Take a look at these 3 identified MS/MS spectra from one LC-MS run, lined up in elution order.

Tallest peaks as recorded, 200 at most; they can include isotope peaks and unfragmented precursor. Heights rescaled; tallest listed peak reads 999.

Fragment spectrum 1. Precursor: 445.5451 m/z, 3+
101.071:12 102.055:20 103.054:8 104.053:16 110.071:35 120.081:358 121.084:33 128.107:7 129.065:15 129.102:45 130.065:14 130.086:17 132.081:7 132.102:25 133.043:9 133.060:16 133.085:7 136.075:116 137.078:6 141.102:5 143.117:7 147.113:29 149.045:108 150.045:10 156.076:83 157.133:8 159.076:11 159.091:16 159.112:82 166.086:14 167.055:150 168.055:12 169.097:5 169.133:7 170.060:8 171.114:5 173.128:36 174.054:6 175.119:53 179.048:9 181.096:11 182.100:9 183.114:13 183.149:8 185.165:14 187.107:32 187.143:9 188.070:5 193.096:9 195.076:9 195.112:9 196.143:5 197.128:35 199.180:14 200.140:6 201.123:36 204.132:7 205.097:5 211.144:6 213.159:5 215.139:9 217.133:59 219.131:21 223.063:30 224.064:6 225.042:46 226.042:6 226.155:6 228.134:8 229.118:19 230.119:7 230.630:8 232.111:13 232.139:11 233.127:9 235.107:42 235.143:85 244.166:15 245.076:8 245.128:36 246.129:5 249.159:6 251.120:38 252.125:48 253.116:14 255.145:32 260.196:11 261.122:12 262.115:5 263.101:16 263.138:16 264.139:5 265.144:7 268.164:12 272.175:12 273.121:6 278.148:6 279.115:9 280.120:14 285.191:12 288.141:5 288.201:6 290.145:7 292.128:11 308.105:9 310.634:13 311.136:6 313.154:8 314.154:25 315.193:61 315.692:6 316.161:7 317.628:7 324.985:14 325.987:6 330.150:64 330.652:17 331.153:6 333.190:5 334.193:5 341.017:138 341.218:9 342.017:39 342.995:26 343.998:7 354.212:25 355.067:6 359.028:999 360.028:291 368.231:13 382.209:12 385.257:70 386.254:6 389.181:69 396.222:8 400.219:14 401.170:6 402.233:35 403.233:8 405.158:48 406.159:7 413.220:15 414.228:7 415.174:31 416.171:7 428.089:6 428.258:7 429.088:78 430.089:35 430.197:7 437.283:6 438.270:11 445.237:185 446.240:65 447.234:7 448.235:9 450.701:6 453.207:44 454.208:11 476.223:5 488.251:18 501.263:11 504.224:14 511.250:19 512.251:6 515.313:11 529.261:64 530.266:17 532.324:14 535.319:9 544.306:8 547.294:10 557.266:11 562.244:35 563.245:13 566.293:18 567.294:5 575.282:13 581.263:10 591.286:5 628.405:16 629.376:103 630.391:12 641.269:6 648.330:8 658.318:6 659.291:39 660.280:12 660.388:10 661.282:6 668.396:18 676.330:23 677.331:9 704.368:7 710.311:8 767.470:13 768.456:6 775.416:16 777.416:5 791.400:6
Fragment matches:
- y1 +H, 156.076
- y2 +V, 255.145
- y3 +C[Carbamidomethyl], 415.174
- y4 +F, 562.244
- y5 +P, 659.291
- y5 2+, 330.150
- b3 +KGV, 285.191
- b4 +D, 400.219
- b5 +E, 529.261
- b6 +F, 676.330
- b2-NH3, 169.097
- b3-NH3, 268.164
- b4-H2O, 382.209
- b5-H2O, 511.250
- b6-H2O, 658.318
- a5, 501.263
- a6, 648.330
- immonium E, 102.055
- immonium H, 110.071
- immonium F, 120.081
- immonium C(cam), 133.043
- immonium F isotope, 121.084
- y5 2+ isotope, 330.652
- y5 2+ 2nd isotope, 331.153
- b5-H2O isotope, 512.251
- b5 isotope, 530.266
- y4 isotope, 563.245
- b6 isotope, 677.331
Leading candidate: KGVDEFPFC[Carbamidomethyl]VH (confident)
Molecular formula: C61H87N15O17S
Precursor mass error: +0.7 ppm
Bond coverage: 8 of 10
Specificity: one end was not made by the enzyme
Order taken from the database: K1-V3

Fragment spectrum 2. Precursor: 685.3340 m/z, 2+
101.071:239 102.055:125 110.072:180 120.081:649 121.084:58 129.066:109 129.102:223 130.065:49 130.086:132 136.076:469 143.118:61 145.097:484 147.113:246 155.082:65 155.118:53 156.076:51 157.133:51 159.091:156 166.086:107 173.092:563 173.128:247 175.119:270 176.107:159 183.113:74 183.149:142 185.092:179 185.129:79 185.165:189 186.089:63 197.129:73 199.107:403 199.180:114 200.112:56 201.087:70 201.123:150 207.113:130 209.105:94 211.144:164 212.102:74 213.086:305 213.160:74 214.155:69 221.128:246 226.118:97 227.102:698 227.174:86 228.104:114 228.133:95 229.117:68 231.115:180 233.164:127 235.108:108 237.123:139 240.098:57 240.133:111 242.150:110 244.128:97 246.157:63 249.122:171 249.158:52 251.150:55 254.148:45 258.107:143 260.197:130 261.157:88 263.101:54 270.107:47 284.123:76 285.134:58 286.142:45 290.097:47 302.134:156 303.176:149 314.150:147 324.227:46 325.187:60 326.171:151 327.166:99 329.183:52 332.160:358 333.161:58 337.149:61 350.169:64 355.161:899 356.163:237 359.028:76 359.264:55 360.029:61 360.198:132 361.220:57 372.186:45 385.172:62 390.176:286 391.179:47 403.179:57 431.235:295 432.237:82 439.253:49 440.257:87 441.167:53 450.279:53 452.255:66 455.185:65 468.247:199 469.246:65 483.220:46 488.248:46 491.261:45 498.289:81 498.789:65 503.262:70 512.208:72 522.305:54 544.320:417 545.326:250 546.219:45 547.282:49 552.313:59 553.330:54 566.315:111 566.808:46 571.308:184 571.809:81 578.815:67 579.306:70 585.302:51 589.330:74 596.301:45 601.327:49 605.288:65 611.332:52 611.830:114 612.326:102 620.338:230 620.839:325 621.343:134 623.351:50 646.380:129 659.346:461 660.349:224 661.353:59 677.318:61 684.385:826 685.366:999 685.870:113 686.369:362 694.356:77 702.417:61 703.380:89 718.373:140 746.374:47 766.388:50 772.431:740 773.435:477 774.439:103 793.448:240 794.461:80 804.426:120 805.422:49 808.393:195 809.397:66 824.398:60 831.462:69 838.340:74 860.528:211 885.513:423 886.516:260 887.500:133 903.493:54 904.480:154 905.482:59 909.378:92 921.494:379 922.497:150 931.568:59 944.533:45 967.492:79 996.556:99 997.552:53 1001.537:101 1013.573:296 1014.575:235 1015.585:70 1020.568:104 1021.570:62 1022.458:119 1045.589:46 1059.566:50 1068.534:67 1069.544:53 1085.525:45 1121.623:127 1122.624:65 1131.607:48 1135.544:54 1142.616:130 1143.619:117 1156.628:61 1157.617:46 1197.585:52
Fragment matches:
- y3 +HAY, 390.176
- y4 +L, 503.262
- y6 +SL, 703.380
- y7 +T, 804.426
- y8 +Y, 967.492
- y9 +T, 1068.534
- y10 +E, 1197.585
- b2 +TA, 173.092
- b3 +E, 302.134
- b4 +T, 403.179
- y2-H2O, 235.108
- b2-H2O, 155.082
- b3-H2O, 284.123
- b4-H2O, 385.172
- a2, 145.097
- immonium E, 102.055
- immonium H, 110.072
- immonium Y, 136.076
- y3 isotope, 391.179
- y7 isotope, 805.422
- y9 isotope, 1069.544
Leading candidate: TAETYTSLLHAY (probable)
Molecular formula: C62H92N14O21
Precursor mass error: -2.0 ppm
Bond coverage: 7 of 11
Specificity: one end was not made by the enzyme
Order taken from the database: T1-A2, S7-L8, H10-Y12

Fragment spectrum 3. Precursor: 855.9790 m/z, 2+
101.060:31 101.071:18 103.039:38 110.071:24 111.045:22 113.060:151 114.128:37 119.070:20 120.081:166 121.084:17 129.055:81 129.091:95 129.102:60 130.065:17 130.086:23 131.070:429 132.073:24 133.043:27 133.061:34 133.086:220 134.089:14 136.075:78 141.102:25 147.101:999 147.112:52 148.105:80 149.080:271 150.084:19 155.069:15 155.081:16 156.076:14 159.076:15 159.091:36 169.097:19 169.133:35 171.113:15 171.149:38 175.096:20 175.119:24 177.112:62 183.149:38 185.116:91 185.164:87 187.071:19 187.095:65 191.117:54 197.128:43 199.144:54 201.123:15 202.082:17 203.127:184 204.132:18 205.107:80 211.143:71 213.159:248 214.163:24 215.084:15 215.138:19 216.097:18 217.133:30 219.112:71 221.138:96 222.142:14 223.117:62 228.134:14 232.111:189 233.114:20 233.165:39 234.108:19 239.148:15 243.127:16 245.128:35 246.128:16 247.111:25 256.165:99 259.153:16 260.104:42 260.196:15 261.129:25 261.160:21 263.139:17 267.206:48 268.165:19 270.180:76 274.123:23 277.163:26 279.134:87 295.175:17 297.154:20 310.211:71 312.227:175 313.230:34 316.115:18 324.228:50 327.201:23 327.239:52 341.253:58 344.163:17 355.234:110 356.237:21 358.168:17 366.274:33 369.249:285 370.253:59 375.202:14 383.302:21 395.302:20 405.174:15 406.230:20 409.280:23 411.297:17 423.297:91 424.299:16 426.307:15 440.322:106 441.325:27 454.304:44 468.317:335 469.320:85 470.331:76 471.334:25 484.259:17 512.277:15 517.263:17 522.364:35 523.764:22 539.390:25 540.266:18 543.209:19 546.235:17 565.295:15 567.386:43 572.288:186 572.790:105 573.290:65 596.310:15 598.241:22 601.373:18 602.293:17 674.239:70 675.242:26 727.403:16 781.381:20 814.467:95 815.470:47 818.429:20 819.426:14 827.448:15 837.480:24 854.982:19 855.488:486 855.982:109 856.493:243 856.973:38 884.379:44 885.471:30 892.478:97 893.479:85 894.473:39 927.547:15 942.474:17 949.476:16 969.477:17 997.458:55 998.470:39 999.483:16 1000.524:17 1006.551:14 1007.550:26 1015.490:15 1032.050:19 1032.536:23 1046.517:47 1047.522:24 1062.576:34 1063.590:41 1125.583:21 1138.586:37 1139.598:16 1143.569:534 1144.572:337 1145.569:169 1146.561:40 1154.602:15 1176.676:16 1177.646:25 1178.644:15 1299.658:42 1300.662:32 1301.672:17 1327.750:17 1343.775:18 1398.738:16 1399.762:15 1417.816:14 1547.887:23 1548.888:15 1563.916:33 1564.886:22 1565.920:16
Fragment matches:
- y1 +K, 147.112
- y2 +I, 260.196
- y4 +PL, 470.331
- y5 +M, 601.373
- y7 +GC[Carbamidomethyl], 818.429
- y9 +PM, 1046.517
- y9 2+, 523.764
- y10 +P, 1143.569
- y10 2+, 572.288
- y12 +GV, 1299.658
- y13 +V, 1398.738
- b2 +LV, 213.159
- b3 +V, 312.227
- b4 +V, 411.297
- b5 +G, 468.317
- b6 +V, 567.386
- y1-H2O, 129.102
- y1-NH3, 130.086
- a2, 185.164
- a4, 383.302
- a5, 440.322
- a6, 539.390
- internal-VVG, 256.165
- internal-PLI, 324.228
- internal-VVVG, 355.234
- immonium C(cam), 133.043
- b2 isotope, 214.163
- b3 isotope, 313.230
- internal-VVVG isotope, 356.237
- a5 isotope, 441.325
- b5 isotope, 469.320
- y4 isotope, 471.334
- y10 2+ isotope, 572.790
- y10 2+ 2nd isotope, 573.290
- y7 isotope, 819.426
- y9 isotope, 1047.522
- y10 isotope, 1144.572
- y10 2nd isotope, 1145.569
- y12 isotope, 1300.662
- y12 2nd isotope, 1301.672
Leading candidate: LVVVGVPPMGC[Carbamidomethyl]MPLIK with an M+1 precursor (confident)
Molecular formula: C78H136N18O18S3
Bond coverage: 11 of 15
Order taken from the database: L1-V2, P8-M9, G10-C11, P13-L14

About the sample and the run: The sample analysed here came from Arabidopsis thaliana. The study looks for proteins that interact with QQS in Arabidopsis anthers at flower stages 12-15. Anthers from plants overexpressing tagged QQS (35S:QQS-Flag or 35S:QQS-GFP) and from wild type were immunoprecipitated with anti-FLAG or anti-GFP and analysed by MS. Wild type serves as the background control for each tag. Recorded for this sample: material: anthers; time: flower stage 12-15; genotype: QQS overexpression (35S:QQS-GFP); extract: anti-GFP immunoprecipitation. Proteins were subjected to digestion with trypsin. How were the spectra acquired? On LTQ, using HCD.